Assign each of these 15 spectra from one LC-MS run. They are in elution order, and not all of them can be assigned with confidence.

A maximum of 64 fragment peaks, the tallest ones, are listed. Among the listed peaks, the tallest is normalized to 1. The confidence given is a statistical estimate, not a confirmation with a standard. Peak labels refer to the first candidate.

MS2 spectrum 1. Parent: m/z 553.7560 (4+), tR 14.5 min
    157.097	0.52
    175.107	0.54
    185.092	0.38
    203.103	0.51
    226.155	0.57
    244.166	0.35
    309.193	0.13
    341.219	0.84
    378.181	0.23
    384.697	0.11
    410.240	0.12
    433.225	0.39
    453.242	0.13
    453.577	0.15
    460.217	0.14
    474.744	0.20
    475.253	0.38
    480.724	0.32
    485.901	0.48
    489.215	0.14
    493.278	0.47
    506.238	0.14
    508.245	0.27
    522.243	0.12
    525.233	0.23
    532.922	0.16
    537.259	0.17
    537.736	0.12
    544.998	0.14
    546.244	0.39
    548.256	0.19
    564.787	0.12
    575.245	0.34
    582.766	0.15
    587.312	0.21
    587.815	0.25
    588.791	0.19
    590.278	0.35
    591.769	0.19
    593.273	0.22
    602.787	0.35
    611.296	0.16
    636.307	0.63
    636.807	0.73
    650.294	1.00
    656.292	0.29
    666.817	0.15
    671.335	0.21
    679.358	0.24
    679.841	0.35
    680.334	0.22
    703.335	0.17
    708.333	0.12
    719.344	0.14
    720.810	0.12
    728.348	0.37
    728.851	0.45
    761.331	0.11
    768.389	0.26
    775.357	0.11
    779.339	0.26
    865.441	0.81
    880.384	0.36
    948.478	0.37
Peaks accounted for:
ion	m/z
y6	650.294
b9++	546.244
y8	880.384
b10++	602.787
b5	575.245
b8++	480.724
y7	779.339
y3	378.181
y5	593.273
b6	703.335
b11++	666.817
b4	460.217
y4-NH3	489.215
y4	506.238
b9-NH3++	537.736
b12-H2O++	708.333
y7-H2O	761.331
Proposed peptides: {"RSSEDKQEMLQTEGSQC[+57.0215]AK": "99%"}
PTMs: carbamidomethylation on C17 | Elemental formula: C86H146N28O36S2 | Theoretical neutral mass: 2210.9896 Da | Cleavages seen: 12 of 18 | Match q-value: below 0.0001 | Protein: V-type proton ATPase subunit H (Atp6v1h, Q8BVE3) | Location: 57-75

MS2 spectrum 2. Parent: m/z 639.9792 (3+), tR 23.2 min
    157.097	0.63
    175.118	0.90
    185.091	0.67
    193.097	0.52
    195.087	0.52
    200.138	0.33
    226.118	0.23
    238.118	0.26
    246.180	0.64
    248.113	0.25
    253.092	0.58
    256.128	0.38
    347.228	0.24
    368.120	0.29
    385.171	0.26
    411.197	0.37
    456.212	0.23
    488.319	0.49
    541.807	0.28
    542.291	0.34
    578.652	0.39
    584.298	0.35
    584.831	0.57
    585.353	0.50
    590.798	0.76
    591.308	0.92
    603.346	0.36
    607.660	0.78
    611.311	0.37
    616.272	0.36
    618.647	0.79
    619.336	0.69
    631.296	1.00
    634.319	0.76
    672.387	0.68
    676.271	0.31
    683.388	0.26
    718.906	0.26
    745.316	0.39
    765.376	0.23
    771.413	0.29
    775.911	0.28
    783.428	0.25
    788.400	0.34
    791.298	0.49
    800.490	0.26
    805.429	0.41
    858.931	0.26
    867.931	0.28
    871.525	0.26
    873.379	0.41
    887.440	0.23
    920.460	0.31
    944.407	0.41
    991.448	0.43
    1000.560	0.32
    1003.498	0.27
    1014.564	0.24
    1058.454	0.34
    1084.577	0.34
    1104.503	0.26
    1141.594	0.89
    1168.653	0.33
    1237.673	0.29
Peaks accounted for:
ion	m/z
prec-CH4SO+++	618.647
y10++	590.798
b2	253.092
y7	805.429
y7-NH3	788.400
y8	920.460
b3	368.120
y13++	775.911
y3	347.228
Proposed peptides: {"HDDLKEM[+15.9949]LDTNKDSLK": "90%"}
PTMs: oxidation on M7 | Elemental formula: C79H132N22O31S | Theoretical neutral mass: 1916.9150 Da | Cleavages seen: 6 of 15 | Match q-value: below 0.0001 | Protein: AP-3 complex subunit beta-2 (Ap3b2, Q9JME5) | Location: 39-54

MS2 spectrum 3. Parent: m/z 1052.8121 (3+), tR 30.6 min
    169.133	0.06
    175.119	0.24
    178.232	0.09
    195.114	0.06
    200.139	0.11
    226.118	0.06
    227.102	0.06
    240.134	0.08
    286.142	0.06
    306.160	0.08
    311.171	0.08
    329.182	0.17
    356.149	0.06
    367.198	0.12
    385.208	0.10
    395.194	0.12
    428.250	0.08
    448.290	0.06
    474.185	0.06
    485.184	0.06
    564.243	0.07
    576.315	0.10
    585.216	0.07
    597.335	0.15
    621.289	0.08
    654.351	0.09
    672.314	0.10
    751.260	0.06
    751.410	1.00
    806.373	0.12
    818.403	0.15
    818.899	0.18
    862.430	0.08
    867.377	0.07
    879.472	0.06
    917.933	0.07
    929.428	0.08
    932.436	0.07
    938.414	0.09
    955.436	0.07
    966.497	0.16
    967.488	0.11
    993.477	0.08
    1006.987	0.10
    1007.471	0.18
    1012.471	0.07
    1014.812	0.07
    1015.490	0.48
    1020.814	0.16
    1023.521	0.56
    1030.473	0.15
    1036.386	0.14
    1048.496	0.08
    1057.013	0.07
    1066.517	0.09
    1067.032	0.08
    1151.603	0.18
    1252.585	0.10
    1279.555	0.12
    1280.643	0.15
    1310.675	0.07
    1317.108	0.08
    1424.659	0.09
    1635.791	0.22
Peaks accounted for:
ion	m/z
y7	751.410
y10	1023.521
y19-H3PO4++	1015.490
y1	175.119
y15	1635.791
y15++ M+1	818.899
y11	1151.603
b3	329.182
y9	966.497
y5	597.335
y12	1280.643
y15++	818.403
y7-H2O++	367.198
b2	200.139
y11++	576.315
y6	654.351
y8-NH3	862.430
b3-H2O	311.171
b4	428.250
b9-NH3	1012.471
int EP	227.102
int EPEE	485.184
int QP	226.118
y8	879.472
int PP	195.114
Proposed peptides: {"AKEVENEQTPVS[+79.9663]EPEEEKGSQPGPPVER": "80%", "AKEVENEQT[+79.9663]PVSEPEEEKGSQPGPPVER": "10%"}
These differ only in where the modification sits.
Protein: Band 4.1-like protein 2 (Epb41l2, O70318) | Location: 27-54

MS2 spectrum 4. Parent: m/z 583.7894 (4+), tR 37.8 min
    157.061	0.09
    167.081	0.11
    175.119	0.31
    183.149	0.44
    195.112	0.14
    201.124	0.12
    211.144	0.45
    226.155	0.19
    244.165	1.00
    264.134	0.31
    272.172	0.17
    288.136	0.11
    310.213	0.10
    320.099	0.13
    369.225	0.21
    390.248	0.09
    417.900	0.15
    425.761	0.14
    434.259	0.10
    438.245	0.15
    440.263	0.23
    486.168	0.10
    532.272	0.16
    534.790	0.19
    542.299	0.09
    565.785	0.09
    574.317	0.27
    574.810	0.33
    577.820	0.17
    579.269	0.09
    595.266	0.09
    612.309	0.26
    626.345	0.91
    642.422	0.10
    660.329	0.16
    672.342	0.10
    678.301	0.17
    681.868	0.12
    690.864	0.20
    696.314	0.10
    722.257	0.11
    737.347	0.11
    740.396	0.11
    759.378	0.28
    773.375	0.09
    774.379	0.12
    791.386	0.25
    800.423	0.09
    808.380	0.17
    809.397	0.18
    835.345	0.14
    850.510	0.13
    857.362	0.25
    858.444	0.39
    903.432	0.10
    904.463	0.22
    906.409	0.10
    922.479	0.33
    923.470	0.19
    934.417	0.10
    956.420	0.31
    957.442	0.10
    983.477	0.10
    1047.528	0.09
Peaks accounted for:
ion	m/z
y12++	626.345
y1	175.119
y13++	690.864
y11++	577.820
y12+++	417.900
int SPRP	438.245
b7-H2O	835.345
y13-H2O++	681.868
y14++	740.396
b6-H2O	722.257
b9-H3PO4	983.477
y8++	434.259
b8-H2O	934.417
y10++	542.299
Proposed peptides: {"ESS[+79.9663]REALVEPASESPRPALAR": "45%", "ES[+79.9663]SREALVEPASESPRPALAR": "45%"}
These differ only in where the modification sits.
Protein: Na(+)/H(+) exchange regulatory cofactor NHE-RF1 (Nherf1, P70441) | Location: 262-282

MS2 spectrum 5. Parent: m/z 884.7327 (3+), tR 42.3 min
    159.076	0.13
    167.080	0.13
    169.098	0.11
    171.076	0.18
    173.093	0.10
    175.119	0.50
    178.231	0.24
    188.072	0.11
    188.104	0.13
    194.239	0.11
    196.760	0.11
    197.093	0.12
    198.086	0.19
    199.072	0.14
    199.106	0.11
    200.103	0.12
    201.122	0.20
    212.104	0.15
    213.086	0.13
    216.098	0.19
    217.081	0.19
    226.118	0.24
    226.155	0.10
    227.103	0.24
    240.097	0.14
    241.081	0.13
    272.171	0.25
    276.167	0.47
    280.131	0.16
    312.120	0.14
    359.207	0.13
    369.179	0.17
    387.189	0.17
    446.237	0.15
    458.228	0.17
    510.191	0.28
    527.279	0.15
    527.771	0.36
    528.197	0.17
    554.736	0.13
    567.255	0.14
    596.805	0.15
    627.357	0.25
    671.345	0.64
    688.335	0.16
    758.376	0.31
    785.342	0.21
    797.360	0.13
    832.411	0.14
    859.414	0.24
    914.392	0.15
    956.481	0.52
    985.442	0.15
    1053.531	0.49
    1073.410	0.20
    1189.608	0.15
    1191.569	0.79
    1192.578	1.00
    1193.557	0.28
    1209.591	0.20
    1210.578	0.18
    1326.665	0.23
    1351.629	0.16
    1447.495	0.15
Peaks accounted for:
ion	m/z
y6	671.345
y9	956.481
y1	175.119
y10	1053.531
y7	758.376
y2	272.171
y8	859.414
y12-H3PO4	1209.591
b5-NH3	528.197
y10++	527.279
y4	446.237
b3-NH3	312.120
y3	359.207
b2	200.103
Proposed peptides: {"QAEDTISNASSQLSS[+79.9663]PPTSPQSSPR": "55%", "QAEDTISNASSQLS[+79.9663]SPPTSPQSSPR": "20%", "QAEDTIS[+79.9663]NASSQLSSPPTSPQSSPR": "5%"}
These differ only in where the modification sits.
Protein: Rap guanine nucleotide exchange factor 2 (Rapgef2, Q8CHG7) | Location: 1101-1125

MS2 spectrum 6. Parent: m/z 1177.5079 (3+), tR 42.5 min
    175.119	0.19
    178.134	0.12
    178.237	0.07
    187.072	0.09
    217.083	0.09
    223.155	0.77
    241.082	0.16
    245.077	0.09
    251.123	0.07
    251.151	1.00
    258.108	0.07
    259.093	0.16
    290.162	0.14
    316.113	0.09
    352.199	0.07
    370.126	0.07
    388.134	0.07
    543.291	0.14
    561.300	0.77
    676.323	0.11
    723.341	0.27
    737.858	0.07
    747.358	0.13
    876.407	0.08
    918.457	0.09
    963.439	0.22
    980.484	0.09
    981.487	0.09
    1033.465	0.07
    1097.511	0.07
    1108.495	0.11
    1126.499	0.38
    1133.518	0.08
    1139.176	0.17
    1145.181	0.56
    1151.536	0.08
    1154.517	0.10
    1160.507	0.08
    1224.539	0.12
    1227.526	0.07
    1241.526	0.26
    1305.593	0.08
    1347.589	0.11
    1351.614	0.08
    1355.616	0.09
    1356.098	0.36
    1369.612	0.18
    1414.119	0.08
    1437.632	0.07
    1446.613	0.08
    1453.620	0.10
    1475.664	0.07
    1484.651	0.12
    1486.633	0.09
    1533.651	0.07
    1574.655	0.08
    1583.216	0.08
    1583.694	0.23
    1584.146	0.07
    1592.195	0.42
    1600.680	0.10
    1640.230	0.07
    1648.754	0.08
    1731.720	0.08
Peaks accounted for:
ion	m/z
b2	251.151
a2	223.155
y5	561.300
y10	1126.499
b6	723.341
y11	1241.526
y9	963.439
y1	175.119
y12	1369.612
y5-H2O	543.291
y7	747.358
y13	1484.651
y6	676.323
y10-H2O	1108.495
b8 M+1	981.487
int EAD	316.113
int AD	187.072
y24-H3PO4++	1355.616
int DT	217.083
b8	980.484
y12-H2O	1351.614
y8	876.407
b3	352.199
b13-H3PO4++	737.858
int EQ	258.108
Proposed peptides: {"HLTQQDTRPAEQS[+79.9663]LDMDDKDYSEADGLSER": "85%", "HLTQQDT[+79.9663]RPAEQSLDMDDKDYSEADGLSER": "10%"}
These differ only in where the modification sits.
PTMs: phosphorylation on S13 | Elemental formula: C140H221N42O61PS | Theoretical neutral mass: 3529.4941 Da | Cleavages seen: 14 of 29 | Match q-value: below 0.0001 | Protein: Band 4.1-like protein 1 (Epb41l1, Q9Z2H5) | Location: 48-77

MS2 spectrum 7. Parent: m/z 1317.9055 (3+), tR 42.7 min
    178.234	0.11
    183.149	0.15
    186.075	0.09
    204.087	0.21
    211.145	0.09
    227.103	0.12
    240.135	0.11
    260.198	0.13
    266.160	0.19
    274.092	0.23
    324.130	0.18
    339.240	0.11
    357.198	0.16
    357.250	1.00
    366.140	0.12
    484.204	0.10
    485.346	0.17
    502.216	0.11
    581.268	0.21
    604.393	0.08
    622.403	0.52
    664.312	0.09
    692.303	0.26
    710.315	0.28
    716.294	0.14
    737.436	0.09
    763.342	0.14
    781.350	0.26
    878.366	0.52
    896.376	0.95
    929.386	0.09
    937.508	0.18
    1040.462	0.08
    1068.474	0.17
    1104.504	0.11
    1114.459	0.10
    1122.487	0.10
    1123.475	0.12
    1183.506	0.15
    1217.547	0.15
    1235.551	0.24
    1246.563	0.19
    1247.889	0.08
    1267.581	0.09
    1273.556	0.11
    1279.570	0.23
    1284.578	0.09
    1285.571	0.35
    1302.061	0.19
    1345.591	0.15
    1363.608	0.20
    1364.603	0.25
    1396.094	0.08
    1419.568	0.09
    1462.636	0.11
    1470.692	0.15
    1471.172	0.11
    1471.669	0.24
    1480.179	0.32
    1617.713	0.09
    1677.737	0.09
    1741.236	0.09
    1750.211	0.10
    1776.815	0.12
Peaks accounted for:
ion	m/z
y3	357.250
b8	896.376
b8-H2O	878.366
y5	622.403
b23++	1285.571
b6	710.315
b6-H2O	692.303
b7	781.350
y11-H2O	1364.603
b11	1235.551
b12	1363.608
int HK	266.160
y8	937.508
int DAH	324.130
b19++	1068.474
y4	485.346
int PMK	357.198
b21-H2O++	1183.506
b12-H2O	1345.591
int PL-CO	183.149
b11-H2O	1217.547
y13-H3PO4	1470.692
b7-H2O	763.342
int PMKEDD	716.294
y2	260.198
int PE	227.103
b2-H2O	240.135
y3-H2O	339.240
b4	502.216
b10	1122.487
b4-H2O	484.204
int PL	211.145
y6	737.436
Proposed peptides: {"EKEDAHADPEIQPMKEDDGTFGEYS[+79.9663]DAEDHKPLK": "85%", "EKEDAHADPEIQPMKEDDGT[+79.9663]FGEYSDAEDHKPLK": "5%"}
These differ only in where the modification sits.
PTMs: phosphorylation on S25 | Elemental formula: C165H248N43O66PS | Theoretical neutral mass: 3950.6830 Da | Cleavages seen: 15 of 33 | Protein: Neuronal cell adhesion molecule (Nrcam, Q810U4) | Location: 1154-1187

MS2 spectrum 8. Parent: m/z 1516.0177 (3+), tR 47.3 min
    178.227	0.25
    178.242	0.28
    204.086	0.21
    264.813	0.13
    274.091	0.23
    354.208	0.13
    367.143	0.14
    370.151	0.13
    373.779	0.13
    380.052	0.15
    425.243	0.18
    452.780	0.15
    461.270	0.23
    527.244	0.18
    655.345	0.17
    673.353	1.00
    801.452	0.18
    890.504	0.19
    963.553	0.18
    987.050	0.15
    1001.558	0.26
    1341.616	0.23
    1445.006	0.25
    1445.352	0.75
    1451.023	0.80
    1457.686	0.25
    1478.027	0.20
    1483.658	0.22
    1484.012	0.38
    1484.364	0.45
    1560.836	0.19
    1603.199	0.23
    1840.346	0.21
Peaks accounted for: -
Proposed peptides: unidentified

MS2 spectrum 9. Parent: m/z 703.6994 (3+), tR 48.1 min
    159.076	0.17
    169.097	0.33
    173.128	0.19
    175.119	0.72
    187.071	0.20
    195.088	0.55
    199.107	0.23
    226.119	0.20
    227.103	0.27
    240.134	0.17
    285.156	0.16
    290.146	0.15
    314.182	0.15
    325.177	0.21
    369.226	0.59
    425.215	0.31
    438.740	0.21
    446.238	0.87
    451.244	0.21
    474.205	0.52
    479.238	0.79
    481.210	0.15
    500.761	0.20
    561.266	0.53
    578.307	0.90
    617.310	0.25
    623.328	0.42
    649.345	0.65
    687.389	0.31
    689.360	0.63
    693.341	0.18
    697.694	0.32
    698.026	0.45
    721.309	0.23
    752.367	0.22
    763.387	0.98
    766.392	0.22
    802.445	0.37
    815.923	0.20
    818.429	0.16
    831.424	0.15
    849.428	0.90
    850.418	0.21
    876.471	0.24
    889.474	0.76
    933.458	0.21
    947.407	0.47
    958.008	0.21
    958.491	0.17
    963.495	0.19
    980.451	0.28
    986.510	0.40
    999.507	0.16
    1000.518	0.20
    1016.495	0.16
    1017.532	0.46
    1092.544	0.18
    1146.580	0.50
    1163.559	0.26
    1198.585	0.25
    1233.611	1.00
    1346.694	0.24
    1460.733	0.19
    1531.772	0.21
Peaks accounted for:
ion	m/z
y11	1233.611
b9	763.387
b7	578.307
y4	446.238
b6	479.238
y8	889.474
y1	175.119
b8	649.345
y6	689.360
b2	195.088
y5	561.266
y10	1146.580
y9	1017.532
prec-NH3+++	698.026
y20++	986.510
y7	802.445
prec-H2O+++	697.694
y11++	617.310
y12	1346.694
b10	876.471
y14++	766.392
b8++	325.177
a6	451.244
y19++	958.008
b10++	438.740
y14	1531.772
y9-NH3++	500.761
y9-NH3	1000.518
y15++	815.923
y13	1460.733
b12	1092.544
int VAN	285.156
y2	290.146
Proposed peptides: {"HGGGGIVANLSEQSLKDGVDR": "90%"}
PTMs: none | Elemental formula: C87H145N29O32 | Theoretical neutral mass: 2108.0610 Da | Cleavages seen: 16 of 20 | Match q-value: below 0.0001 | Protein: Protein phosphatase 1 regulatory subunit 7 (Ppp1r7, Q3UM45) | Location: 35-55

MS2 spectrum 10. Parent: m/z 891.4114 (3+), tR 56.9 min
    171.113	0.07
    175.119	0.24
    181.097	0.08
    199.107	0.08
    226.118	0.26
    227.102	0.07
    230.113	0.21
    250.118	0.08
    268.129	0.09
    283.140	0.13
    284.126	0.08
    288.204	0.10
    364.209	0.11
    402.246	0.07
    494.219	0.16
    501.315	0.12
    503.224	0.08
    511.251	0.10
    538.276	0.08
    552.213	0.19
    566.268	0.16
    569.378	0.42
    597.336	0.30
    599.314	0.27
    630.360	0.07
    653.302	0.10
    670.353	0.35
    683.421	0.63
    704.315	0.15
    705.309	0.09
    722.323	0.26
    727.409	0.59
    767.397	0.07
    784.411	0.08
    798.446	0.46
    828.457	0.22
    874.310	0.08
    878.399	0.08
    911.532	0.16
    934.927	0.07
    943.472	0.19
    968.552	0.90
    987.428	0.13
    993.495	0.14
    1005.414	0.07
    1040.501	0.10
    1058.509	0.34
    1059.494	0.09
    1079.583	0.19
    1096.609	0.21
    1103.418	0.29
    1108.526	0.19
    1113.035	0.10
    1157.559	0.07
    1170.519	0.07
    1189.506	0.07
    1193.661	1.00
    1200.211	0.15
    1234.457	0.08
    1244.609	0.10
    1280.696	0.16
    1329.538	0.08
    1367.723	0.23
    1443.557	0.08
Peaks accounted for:
ion	m/z
y11	1193.661
y9	968.552
y6	683.421
y7	798.446
y5	569.378
y11++	597.336
b10	1103.418
int PQ	226.118
b7-H3PO4	722.323
y1	175.119
y13	1367.723
y10	1096.609
b2	230.113
y10-NH3	1079.583
b10++	552.213
b5	566.268
y8	911.532
y12	1280.696
b3-H2O	283.140
b6	653.302
int PQGLD	511.251
y2	288.204
b11	1234.457
a5	538.276
b10-H3PO4++	503.224
b3-NH3	284.126
int GL	171.113
Proposed peptides: {"TQAQHSS[+79.9663]PGEMASSPQGLDNPALLR": "98%"}
PTMs: phosphorylation on S7 | Elemental formula: C107H175N34O42PS | Theoretical neutral mass: 2671.2061 Da | Cleavages seen: 16 of 24 | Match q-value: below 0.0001 | Protein: Protein DDI1 homolog 2 (Ddi2, A2ADY9) | Location: 115-139

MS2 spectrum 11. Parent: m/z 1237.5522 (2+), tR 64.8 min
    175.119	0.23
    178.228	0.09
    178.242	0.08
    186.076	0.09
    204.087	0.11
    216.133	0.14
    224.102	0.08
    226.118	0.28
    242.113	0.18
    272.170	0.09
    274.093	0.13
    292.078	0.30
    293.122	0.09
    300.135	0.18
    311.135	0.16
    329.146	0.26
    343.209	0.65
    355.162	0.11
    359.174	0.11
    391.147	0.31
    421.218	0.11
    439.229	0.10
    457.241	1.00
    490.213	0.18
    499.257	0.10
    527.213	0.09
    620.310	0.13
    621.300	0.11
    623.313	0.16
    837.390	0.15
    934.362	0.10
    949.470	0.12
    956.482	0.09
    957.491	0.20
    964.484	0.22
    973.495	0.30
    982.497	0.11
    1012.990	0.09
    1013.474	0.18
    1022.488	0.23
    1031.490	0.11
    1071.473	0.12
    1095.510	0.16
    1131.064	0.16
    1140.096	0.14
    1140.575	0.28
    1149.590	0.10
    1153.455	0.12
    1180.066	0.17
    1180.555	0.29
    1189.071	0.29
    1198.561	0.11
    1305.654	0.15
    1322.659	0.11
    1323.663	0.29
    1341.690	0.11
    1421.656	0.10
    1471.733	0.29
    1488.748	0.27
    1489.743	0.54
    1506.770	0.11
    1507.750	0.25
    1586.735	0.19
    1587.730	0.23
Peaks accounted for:
ion	m/z
y3	343.209
y1	175.119
y14-H3PO4 M+1	1587.730
y14-H3PO4	1586.735
y9-H3PO4	949.470
y12-H3PO4	1322.659
y8	934.362
y5-H3PO4	499.257
b10-H3PO4	956.482
Proposed peptides: {"GLYPGSSKPS[+79.9663]PIYISSYSS[+79.9663]PAR": "55%", "GLYPGSS[+79.9663]KPSPIYISSYSS[+79.9663]PAR": "15%"}
These differ only in where the modification sits.

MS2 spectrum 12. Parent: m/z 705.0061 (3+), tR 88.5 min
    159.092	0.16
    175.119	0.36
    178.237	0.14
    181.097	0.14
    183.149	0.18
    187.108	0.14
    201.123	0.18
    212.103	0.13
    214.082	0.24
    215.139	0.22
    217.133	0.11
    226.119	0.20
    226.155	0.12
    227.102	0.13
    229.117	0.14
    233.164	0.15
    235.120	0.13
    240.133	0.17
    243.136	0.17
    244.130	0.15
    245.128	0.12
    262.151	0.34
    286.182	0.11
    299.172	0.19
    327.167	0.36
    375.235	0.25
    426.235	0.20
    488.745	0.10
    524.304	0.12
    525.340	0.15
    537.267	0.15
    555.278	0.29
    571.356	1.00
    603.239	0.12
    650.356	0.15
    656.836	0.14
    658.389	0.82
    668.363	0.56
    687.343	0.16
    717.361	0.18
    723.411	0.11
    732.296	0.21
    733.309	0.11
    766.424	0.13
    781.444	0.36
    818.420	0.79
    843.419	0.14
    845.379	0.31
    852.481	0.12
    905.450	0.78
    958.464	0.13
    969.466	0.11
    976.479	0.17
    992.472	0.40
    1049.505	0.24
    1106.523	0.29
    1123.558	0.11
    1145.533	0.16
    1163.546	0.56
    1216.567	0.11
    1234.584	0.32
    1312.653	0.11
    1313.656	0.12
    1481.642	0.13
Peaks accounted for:
ion	m/z
y5	571.356
y6	658.389
y7	818.420
y8	905.450
y12	1163.546
b7-H3PO4	668.363
b4-H3PO4	327.167
y1	175.119
b8-H3PO4	781.444
y2	262.151
y13	1234.584
y11	1106.523
b6-H3PO4	555.278
y3	375.235
y10	1049.505
b3-H3PO4	214.082
int EL-CO	215.139
b5-H3PO4	426.235
int LAGG	299.172
int LS	201.123
int EL	243.136
y12-H2O	1145.533
int VE	229.117
b9-H3PO4	852.481
y2-NH3	245.128
y13-H2O	1216.567
y5++	286.182
Proposed peptides: {"SGS[+79.9663]IVELLAGGGSSC[+57.0215]SPVLSR": "60%", "S[+79.9663]GSIVELLAGGGSSC[+57.0215]SPVLSR": "40%"}
These differ only in where the modification sits.
Protein: Huntingtin (Htt, P42859) | Location: 396-416

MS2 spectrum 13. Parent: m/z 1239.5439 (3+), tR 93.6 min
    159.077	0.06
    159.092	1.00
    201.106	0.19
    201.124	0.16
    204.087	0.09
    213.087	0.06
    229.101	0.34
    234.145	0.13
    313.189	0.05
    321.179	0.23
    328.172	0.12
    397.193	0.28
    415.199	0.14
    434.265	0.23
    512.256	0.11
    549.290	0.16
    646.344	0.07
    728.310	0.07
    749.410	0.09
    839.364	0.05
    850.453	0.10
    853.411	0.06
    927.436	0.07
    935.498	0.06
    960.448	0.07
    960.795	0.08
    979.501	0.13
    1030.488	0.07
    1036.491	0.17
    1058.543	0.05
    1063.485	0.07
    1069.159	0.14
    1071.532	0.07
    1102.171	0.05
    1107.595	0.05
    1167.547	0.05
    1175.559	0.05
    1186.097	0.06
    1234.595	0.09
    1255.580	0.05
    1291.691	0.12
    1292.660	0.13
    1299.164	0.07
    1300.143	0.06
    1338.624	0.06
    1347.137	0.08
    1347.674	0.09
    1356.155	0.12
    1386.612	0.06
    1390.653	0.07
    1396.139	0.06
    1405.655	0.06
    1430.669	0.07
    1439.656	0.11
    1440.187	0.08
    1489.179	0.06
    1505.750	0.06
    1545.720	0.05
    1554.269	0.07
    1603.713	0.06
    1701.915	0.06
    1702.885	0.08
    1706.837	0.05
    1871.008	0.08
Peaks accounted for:
ion	m/z
Imm-W	159.092
int PM	229.101
b3-H2O	397.193
y4	434.265
y3	321.179
int PM-CO	201.106
a2	201.124
y5	549.290
b3	415.199
y2	234.145
y9	979.501
y12	1291.691
int PMV	328.172
b4	512.256
y8	850.453
y7	749.410
y12++	646.344
y16-H3PO4++	853.411
y10	1107.595
int PSK	313.189
Proposed peptides: {"DLWPMVS[+79.9663]PEDTQSLSFSEES[+79.9663]PSKETSLDISSK": "35%", "DLWPMVS[+79.9663]PEDTQSLSFS[+79.9663]EESPSKETSLDISSK": "20%", "DLWPMVSPEDTQS[+79.9663]LSFSEES[+79.9663]PSKETSLDISSK": "5%", "DLWPMVSPEDTQSLS[+79.9663]FSEES[+79.9663]PSKETSLDISSK": "5%"}
These differ only in where the modification sits.

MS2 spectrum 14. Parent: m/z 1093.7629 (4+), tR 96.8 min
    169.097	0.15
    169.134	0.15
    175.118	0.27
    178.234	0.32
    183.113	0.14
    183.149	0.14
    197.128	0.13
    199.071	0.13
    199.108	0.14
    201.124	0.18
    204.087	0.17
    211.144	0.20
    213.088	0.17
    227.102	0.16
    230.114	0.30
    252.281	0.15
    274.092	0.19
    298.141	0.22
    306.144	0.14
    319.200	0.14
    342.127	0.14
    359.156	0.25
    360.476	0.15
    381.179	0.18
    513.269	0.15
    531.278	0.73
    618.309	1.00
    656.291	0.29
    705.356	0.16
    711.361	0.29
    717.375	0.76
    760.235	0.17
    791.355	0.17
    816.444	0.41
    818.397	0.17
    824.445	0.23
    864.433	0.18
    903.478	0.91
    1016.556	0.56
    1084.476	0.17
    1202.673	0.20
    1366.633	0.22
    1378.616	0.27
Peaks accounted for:
ion	m/z
y6	618.309
y9	903.478
y7	717.375
y5	531.278
y10	1016.556
y8	816.444
b2	230.114
b6	656.291
b3	359.156
b12	1366.633
int EPA	298.141
y12	1202.673
y2-NH3	201.124
b2-NH3	213.088
int EP	227.102
int PA	169.097
y5-H2O	513.269
int EP-CO	199.108
b3-NH3	342.127
int GFT	306.144
y3	319.200
Proposed peptides: {"TQEPAEPQKDELLGFTDQSFS[+79.9663]PEDAESLSVLSVVSPDTAK": "55%", "TQEPAEPQKDELLGFTDQS[+79.9663]FSPEDAESLSVLSVVSPDTAK": "15%", "TQEPAEPQKDELLGFTDQSFSPEDAES[+79.9663]LSVLSVVSPDTAK": "10%", "TQEPAEPQKDELLGFT[+79.9663]DQSFSPEDAESLSVLSVVSPDTAK": "5%"}
These differ only in where the modification sits.
Protein: Microtubule-associated protein 1A (Map1a, Q9QYR6) | Location: 1113-1152

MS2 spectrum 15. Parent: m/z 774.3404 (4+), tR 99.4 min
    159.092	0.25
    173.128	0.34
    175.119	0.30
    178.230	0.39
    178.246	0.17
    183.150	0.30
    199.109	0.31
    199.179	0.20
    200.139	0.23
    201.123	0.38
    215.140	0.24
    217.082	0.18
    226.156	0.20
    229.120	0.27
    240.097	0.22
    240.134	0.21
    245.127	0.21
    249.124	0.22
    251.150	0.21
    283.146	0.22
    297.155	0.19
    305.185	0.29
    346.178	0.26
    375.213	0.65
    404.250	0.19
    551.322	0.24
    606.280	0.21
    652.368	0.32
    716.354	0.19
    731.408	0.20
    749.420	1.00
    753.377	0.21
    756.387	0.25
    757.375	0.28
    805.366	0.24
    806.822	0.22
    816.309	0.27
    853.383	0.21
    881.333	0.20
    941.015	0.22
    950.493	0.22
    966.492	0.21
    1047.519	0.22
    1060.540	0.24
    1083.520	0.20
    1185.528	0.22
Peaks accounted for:
ion	m/z
y7	749.420
y7++	375.213
y2-NH3	201.123
y6	652.368
y3	305.185
int FPT	346.178
y5	551.322
y2-H2O	200.139
b7	853.383
y7-H2O	731.408
y4	404.250
Proposed peptides: {"MKESETFSDS[+79.9663]S[+79.9663]PIEIIDEFPTFVSAK": "25%", "MKESETFS[+79.9663]DSS[+79.9663]PIEIIDEFPTFVSAK": "15%", "MKES[+79.9663]ETFSDSS[+79.9663]PIEIIDEFPTFVSAK": "5%"}
These differ only in where the modification sits.

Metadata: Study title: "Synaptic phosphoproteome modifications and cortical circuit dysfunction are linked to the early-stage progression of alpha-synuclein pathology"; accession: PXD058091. Taxonomy: Mus musculus. Conditions of this sample: strain: C57; material: sensorimotor cortex homogenate; treatment: alpha-synuclein preformed fibrils; time: 3 months post-injection; extract: phosphopeptide enrichment (PolyMAC). The proteins had been digested by trypsin. MS2 spectra: HCD, acquired on Orbitrap Fusion Lumos.